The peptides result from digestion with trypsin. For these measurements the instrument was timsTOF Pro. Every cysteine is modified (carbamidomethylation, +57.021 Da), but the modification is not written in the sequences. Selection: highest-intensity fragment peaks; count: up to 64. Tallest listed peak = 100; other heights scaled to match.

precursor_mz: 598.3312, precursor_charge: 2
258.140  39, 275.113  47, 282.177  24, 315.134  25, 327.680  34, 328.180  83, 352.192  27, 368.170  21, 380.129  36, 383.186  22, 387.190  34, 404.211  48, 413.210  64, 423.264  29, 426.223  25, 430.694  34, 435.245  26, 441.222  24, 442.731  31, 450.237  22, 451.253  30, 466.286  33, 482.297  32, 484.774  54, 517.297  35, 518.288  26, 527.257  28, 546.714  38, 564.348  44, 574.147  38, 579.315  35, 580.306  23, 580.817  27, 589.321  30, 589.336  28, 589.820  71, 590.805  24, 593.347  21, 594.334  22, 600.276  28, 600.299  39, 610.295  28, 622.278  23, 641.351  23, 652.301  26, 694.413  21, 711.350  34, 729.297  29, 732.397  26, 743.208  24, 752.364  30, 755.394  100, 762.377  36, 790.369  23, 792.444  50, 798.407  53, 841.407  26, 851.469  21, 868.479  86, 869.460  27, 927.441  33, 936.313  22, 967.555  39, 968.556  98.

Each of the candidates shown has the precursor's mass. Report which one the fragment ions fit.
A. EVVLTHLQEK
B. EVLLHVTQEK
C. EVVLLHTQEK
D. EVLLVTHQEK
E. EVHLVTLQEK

Option A. The b and y ion matches total 7 for A, 2 for B, 5 for C, 2 for D and 3 for E.

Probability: 99%
Identified fragments:
258.140,y2-H2O+
327.680,y5++
328.180,b3+
352.192,internal LTH
387.190,y3-NH3+
404.211,y3+
423.264,b4-H2O+
426.223,y7-NH3++
517.297,y4+
589.336,p-H2O++
589.820,p-NH3++
755.394,y6+
792.444,b7+
851.469,y7-NH3+
868.479,y7+
967.555,y8+